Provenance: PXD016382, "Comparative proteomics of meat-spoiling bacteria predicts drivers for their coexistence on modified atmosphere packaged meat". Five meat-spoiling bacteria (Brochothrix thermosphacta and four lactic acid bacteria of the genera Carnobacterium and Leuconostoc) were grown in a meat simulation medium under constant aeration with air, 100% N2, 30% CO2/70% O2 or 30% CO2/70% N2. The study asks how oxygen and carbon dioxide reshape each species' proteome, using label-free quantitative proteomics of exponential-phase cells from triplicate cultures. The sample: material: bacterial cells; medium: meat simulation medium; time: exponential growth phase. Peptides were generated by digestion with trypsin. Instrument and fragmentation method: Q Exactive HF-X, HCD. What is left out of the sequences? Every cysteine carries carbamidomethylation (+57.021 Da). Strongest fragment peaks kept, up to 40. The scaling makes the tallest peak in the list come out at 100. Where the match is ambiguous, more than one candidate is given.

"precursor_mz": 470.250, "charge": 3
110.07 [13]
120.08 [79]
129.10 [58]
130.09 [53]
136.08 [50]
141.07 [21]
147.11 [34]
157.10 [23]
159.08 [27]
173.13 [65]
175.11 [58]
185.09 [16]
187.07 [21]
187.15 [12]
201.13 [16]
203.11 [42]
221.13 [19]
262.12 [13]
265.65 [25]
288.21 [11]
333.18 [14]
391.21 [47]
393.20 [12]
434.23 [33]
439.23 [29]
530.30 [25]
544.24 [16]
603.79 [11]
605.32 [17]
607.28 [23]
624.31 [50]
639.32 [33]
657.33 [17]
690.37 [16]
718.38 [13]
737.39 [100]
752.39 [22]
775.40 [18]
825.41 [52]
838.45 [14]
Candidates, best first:
- KEN[Deamidated]GNLLSYNQK (prob. 0.55)
- KENGN[Deamidated]LLSYNQK (prob. 0.10)
The site of the modification is ambiguous.
Annotated peaks (best match): 129.10 y1-H2O; 130.09 y1-NH3; 136.08 imm(Y); 147.11 y1; 544.24 b5; 639.32 y5; 657.33 b6